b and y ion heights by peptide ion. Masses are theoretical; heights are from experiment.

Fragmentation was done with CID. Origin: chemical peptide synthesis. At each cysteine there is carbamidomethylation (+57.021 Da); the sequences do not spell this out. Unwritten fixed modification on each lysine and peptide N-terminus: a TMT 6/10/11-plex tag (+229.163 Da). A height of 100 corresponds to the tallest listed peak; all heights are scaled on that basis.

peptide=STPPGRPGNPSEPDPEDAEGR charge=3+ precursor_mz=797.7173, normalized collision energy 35
232.140 3 y2
317.202 3 b1
413.243 3 b6++
418.250 8 b2
432.220 17 y4
547.247 12 y5
601.252 1 y11++
639.344 3 b11++
669.377 1 b5
703.865 23 b12++
752.391 2 b13++
773.342 100 y7
783.837 2 y15++
809.905 81 b14++
825.478 2 b6
890.398 2 y17++
922.531 3 b7
938.925 1 y18++
979.552 1 b8
980.466 35 b17++
985.422 9 y9
987.451 6 y19++
1015.984 3 b18++
1037.975 3 y20++
1080.506 15 b19++
1093.595 1 b9
1201.497 10 y11
1298.550 2 y12
1406.723 1 b12
1566.667 1 y15

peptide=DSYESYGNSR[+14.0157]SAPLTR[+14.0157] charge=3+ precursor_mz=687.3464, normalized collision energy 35
202.137 1 y3++
250.663 2 y4++
290.182 2 y2
329.698 2 y6++
345.197 17 b1
403.266 4 y3
414.756 3 y7++
432.229 9 b2
458.272 6 y8++
500.319 34 y4
515.294 3 y9++
543.804 5 y10++
571.356 25 y5
595.292 13 b3
625.336 6 y11++
658.388 64 y6
668.852 80 y12++
701.825 10 b10++
724.335 48 b4
733.373 10 y13++
745.341 8 b11++
780.860 44 b12++
811.367 33 b5
814.905 15 y14++
828.505 2 y7
829.386 14 b13++
858.421 100 y15++
885.928 62 b14++
915.537 24 y8
936.452 80 b15++
974.430 14 b6
1029.580 2 y9
1031.452 16 b7
1145.495 13 b8
1232.527 7 b9
1249.665 1 y11

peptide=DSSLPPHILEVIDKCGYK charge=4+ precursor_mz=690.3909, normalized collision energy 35
345.197 3 b1
376.276 7 y1
432.229 1 b2
482.258 24 b7++
519.261 3 b3
538.801 15 b8++
539.339 11 y2
557.328 11 y5++
561.657 2 y10+++
595.343 8 b9++
596.361 8 y3
599.351 1 y11+++
614.842 10 y6++
632.345 25 b4
645.038 8 y12+++
659.864 25 b10++
668.391 100 b14+++
671.384 24 y7++
677.388 9 y13+++
709.398 19 b11++
720.918 10 y8++
721.734 12 b15+++
729.398 2 b5
740.741 2 b16+++
747.434 1 y15+++
756.391 5 y4
765.940 3 b12++
776.445 4 y16+++
785.439 28 y9++
795.096 2 b17+++
805.455 3 y17+++
823.454 6 b13++
826.451 1 b6
841.981 54 y10++
898.523 23 y11++
963.510 2 b7
967.053 3 y12++
1015.579 7 y13++

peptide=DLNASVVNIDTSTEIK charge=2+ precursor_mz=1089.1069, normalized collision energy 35
345.197 15 b1
376.276 20 y1
458.281 10 b2
489.360 22 y2
572.324 29 b3
618.402 10 y3
625.346 1 y9++
643.361 23 b4
719.450 12 y4
730.393 35 b5
803.448 2 y13++
806.482 11 y5
829.462 49 b6
860.470 2 y14++
907.530 100 y6
928.530 54 b7
1022.557 44 y7
1042.573 25 b8
1135.641 21 y8
1155.657 19 b9
1249.684 51 y9
1270.684 69 b10
1348.752 52 y10
1371.732 3 b11
1447.821 12 y11
1458.764 3 b12
1534.853 23 y12
1559.811 3 b13
1605.890 15 y13
1688.854 12 b14
1719.933 10 y14
1801.938 12 b15
1833.017 7 y15

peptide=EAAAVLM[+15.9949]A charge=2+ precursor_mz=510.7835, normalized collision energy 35
237.090 45 y2
350.174 59 y3
430.250 5 b2
449.243 9 y4
572.324 23 b4
671.393 95 b5
784.477 100 b6

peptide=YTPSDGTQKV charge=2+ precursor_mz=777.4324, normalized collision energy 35
393.234 42 b1
475.344 9 y2
494.281 43 b2
530.795 1 y8++
581.319 4 y9++
603.403 6 y3
678.366 3 b4
704.450 4 y4
718.893 45 b9++
761.472 100 y5
793.393 75 b5
850.414 1 b6
876.499 6 y6
951.462 2 b7
963.531 4 y7
1060.584 39 y8
1079.521 2 b8
1161.631 12 y9

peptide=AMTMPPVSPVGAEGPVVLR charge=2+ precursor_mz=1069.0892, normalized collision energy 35
301.207 2 b1
387.271 1 y3
432.248 11 b2
533.295 31 b3
640.414 14 y6
664.336 42 b4
737.425 18 y15++
761.389 3 b5
769.457 2 y7
840.494 2 y8
897.515 5 y9
918.989 1 y18++
957.510 9 b7
996.584 3 y10
1044.542 8 b8
1093.636 16 y11
1180.668 13 y12
1240.663 3 b10
1279.737 3 y13
1297.685 1 b11
1368.722 1 b12
1376.790 12 y14
1473.842 100 y15
1497.764 6 b13
1554.786 1 b14
1604.883 7 y16
1705.931 7 y17
1836.971 3 y18
1963.059 1 b18

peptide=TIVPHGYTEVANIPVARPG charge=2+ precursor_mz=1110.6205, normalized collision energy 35
331.218 5 b1
400.230 3 y4
444.302 22 b2
497.296 2 y10++
499.299 3 y5
543.370 46 b3
561.817 2 y11++
596.352 19 y6
612.341 2 y12++
614.332 2 b9++
640.423 2 b4
699.385 4 b11++
709.436 7 y7
722.383 2 y14++
756.406 4 b12++
777.482 7 b5
790.913 7 y15++
812.948 5 b13++
823.478 9 y8
834.503 4 b6
839.439 9 y16++
861.475 3 b14++
888.973 5 y17++
894.516 13 y9
911.009 6 b15++
945.515 8 y18++
946.528 3 b16++
993.584 15 y10
997.567 10 b7
1024.578 34 b17++
1073.104 24 b18++
1098.615 2 b8
1122.627 5 y11
1223.674 10 y12
1227.657 9 b9
1326.725 5 b10
1386.738 7 y13
1397.763 3 b11
1443.759 17 y14
1511.806 6 b12
1580.818 6 y15
1624.890 13 b13
1677.871 100 y16
1776.939 11 y17
1821.011 2 b15
1890.023 4 y18
1892.048 2 b16

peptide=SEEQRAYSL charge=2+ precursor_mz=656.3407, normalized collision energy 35
219.134 4 y2
317.202 7 b1
382.197 2 y3
430.227 36 b5++
446.245 26 b2
465.746 15 b6++
547.277 51 b7++
575.287 100 b3
590.793 49 b8++
609.336 6 y5
703.346 9 b4
737.394 75 y6
859.447 2 b5
866.437 19 y7
930.484 2 b6
995.479 7 y8
1093.548 3 b7

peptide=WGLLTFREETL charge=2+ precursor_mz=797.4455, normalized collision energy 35
397.706 3 y6++
416.250 24 b1
473.271 17 b2
552.332 25 b7++
561.314 6 y9++
586.355 43 b3
616.853 19 b8++
647.336 8 y5
681.374 100 b9++
699.439 44 b4
731.898 34 b10++
800.487 9 b5
895.452 29 y7
947.555 14 b6
1008.536 32 y8
1103.656 2 b7
1121.620 11 y9
1178.642 55 y10
1361.741 2 b9

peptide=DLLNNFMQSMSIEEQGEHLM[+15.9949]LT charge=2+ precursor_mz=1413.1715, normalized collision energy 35
458.281 5 b2
571.365 13 b3
630.328 8 y5
685.408 13 b4
799.451 21 b5
816.392 11 y7
874.895 3 y15++
944.451 3 y8
946.520 29 b6
1073.493 5 y9
1077.560 37 b7
1127.993 3 y19++
1167.041 71 b18++
1184.535 11 y20++
1202.536 16 y10
1205.619 55 b8
1223.583 100 b19++
1241.077 11 y21++
1292.651 29 b9
1297.100 82 b20++
1315.620 8 y11
1353.642 89 b21++
1423.691 16 b10
1510.723 16 b11
1533.692 5 y13
1620.724 16 y14
1623.807 21 b12
1752.850 18 b13
1879.823 8 y16
1881.892 32 b14

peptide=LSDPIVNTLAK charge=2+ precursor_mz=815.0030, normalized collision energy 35
343.254 6 b1
376.276 7 y1
430.286 5 b2
447.313 8 y2
545.313 100 b3
560.397 4 y3
661.445 3 y4
755.450 5 b5
775.488 9 y5
854.518 5 b6
874.556 6 y6
968.561 2 b7
1069.609 2 b8
1084.693 84 y8
1182.693 3 b9
1199.720 3 y9
1253.730 4 b10
1286.752 7 y10

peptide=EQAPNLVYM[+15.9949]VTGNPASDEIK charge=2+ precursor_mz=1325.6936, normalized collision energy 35
376.276 7 y1
487.271 26 b2
489.360 13 y2
558.308 48 b3
618.402 46 y3
655.361 2 b4
733.429 10 y4
769.404 21 b5
820.461 15 y5
882.488 48 b6
884.953 1 y14++
891.498 3 y6
981.557 87 b7
988.551 100 y7
1047.043 3 y17++
1102.594 13 y8
1144.620 41 b8
1146.591 3 y19++
1159.616 52 y9
1260.663 70 y10
1291.655 16 b9
1359.732 23 y11
1390.724 21 b10
1491.771 14 b11
1506.767 14 y12
1548.793 4 b12
1662.836 37 b13
1669.830 35 y13
1759.889 1 b14
1768.899 11 y14
1830.926 5 b15
1881.983 4 y15
1917.958 2 b16